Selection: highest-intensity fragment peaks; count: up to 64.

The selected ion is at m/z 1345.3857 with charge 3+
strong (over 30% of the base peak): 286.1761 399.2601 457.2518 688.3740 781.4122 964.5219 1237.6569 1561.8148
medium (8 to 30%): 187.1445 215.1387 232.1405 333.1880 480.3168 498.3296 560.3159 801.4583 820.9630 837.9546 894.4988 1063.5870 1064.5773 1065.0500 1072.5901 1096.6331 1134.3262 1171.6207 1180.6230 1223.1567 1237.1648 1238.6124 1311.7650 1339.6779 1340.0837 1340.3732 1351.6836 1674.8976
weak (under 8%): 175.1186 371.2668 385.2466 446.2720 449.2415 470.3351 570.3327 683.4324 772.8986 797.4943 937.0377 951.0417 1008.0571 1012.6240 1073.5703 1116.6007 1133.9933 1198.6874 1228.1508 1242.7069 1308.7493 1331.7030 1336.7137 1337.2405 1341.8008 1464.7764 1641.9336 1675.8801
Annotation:
m/z 175.1186: y1
m/z 187.1445: a2
m/z 215.1387: b2
m/z 232.1405: y2
m/z 286.1761: b3
m/z 333.1880: y3
m/z 371.2668: a4
m/z 399.2601: b4
m/z 446.2720: y4
m/z 470.3351: a5
m/z 480.3168: b5-H2O
m/z 498.3296: b5
m/z 560.3159: y5
m/z 688.3740: y6
m/z 772.8986: y13-NH3++
m/z 781.4122: y13++
m/z 797.4943: b8
m/z 801.4583: y7
m/z 820.9630: b16++
m/z 837.9546: y14++
m/z 894.4988: b17++
m/z 951.0417: b18++
m/z 964.5219: y8
m/z 1008.0571: b19++
m/z 1012.6240: b10
m/z 1063.5870: y9
m/z 1072.5901: b20++
m/z 1171.6207: b22-H2O++
m/z 1180.6230: b22++
m/z 1198.6874: b12
m/z 1228.1508: b23-H2O++
m/z 1237.1648: b23++
m/z 1237.6569: b23++ 13C
m/z 1311.7650: b13
m/z 1351.6836: y11
m/z 1464.7764: y12
m/z 1561.8148: y13
m/z 1674.8976: y14
Candidate peptides:
1. TLALVGKNSKGELTLDFINESELPLNC[Propionamide]VYIQNLTGR (0.75)

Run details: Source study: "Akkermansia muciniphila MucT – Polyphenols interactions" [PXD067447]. The analysed material came from Akkermansia muciniphila ATCC BAA-835. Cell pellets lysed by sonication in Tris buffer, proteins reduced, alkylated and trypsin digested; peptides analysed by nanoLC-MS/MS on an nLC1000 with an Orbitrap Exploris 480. Sample details: strain: MucT (ATCC BAA-835); material: cells; medium: basal medium; treatment: vehicle control; time: 12 h. Protease used: trypsin. Fragment spectra were generated by HCD and measured on Orbitrap Exploris 480.